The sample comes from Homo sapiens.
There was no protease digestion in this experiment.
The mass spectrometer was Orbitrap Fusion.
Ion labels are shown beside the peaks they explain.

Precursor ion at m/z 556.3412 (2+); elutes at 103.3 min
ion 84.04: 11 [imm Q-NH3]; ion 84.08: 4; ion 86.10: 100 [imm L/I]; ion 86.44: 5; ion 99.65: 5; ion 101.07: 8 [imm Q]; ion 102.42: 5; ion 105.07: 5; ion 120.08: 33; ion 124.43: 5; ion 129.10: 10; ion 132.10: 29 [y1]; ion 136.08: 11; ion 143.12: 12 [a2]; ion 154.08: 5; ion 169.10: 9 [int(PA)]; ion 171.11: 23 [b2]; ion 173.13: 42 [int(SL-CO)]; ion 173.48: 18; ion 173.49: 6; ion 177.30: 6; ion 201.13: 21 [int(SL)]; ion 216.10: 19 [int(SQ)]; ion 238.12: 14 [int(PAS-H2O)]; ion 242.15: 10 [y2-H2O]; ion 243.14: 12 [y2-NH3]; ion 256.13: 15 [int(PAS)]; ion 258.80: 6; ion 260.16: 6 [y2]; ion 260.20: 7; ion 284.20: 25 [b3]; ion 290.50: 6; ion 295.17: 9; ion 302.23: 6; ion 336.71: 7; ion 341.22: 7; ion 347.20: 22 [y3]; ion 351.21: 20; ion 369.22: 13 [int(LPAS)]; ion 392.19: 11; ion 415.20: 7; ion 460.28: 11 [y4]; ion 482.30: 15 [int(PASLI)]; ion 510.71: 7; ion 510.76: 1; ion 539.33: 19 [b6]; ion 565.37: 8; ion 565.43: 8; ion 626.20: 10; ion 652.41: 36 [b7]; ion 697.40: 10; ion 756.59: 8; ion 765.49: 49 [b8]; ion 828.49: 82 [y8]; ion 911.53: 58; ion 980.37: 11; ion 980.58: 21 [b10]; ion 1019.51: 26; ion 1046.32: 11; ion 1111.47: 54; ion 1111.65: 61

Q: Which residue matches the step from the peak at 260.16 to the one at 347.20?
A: The difference is 87.04, which corresponds to serine (S), residue mass 87.03.

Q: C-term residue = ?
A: Leucine or isoleucine, symbol L/I.

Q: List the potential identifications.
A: VALPASLISQI - 0.98

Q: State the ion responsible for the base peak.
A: The annotation at m/z 86.10 is imm L/I, which stands for the immonium ion of leucine or isoleucine.